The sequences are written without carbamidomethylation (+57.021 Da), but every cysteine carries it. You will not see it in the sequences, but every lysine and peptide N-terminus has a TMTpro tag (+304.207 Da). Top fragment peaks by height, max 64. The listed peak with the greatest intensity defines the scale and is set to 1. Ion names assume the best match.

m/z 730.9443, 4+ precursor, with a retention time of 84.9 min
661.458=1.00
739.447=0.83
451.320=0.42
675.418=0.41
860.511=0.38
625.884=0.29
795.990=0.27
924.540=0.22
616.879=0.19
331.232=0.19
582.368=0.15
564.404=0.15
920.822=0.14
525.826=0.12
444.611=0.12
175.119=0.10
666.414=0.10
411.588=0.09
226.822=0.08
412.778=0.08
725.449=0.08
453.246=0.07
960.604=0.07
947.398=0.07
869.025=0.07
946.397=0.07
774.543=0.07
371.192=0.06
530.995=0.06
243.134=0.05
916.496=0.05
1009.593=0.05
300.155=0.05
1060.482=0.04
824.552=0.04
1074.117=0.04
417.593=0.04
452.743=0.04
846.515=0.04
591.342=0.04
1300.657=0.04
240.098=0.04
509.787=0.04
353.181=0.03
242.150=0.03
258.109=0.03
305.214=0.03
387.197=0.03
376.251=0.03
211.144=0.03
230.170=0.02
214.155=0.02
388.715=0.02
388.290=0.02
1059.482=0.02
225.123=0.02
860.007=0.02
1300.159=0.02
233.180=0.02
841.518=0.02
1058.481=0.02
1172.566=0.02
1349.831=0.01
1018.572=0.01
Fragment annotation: 451.320: y1, 564.404: y2, 661.458: y3, 331.232: y3 2+, 774.543: y4, 960.604: y6, 824.552: b2, 412.778: b2 2+, 525.826: b4 2+, 582.368: b5 2+, 625.884: b6 2+, 1349.831: b7, 675.418: b7 2+, 739.447: b8 2+, 795.990: b9 2+, 860.511: b10 2+, 924.540: b11 2+, 1009.593: b13 2+, 1074.117: b14 2+, 616.879: b6-H2O 2+, 666.414: b7-H2O 2+, 211.144: int. LP, 214.155: int. QL-CO, 225.123: int. EL-H2O, 240.098: int. EQ-H2O, 242.150: int. QL, 243.134: int. EL, 258.109: int. EQ, 300.155: int. LGE, 353.181: int. QLE-H2O, 371.192: int. QLE, 305.214: tag ion
Candidate: SKPELSVQLEQLGELPIK, very high, 99%
Modifications: only the fixed ones
Elemental formula: C114[13C]21H229N25[15N]6O38
Mass error: +0.5 ppm
Matched intensity: 78%
Backbone bonds with an ion: 15 of 17
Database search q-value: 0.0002
From protein: UDP-N-acetylmuramoylalanine--D-glutamate ligase (murD, Q6MIF8)
Residues: 43-60
Neutral mass: 2919.748 Da
Stretches of unproven order: S1-K2, P3-E4

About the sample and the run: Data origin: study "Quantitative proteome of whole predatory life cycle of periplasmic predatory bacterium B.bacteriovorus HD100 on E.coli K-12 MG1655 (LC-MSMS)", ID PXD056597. Species of origin: Bdellovibrio bacteriovorus HD100. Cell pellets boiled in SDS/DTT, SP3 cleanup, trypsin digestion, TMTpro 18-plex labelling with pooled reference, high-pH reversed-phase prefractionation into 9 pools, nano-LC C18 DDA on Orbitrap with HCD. Sample details: strain: HD100 and K-12 MG1655; material: cell pellet; genotype: wild type; medium: Ca/HEPES buffer. Digest: trypsin. Acquired on Orbitrap Fusion Lumos.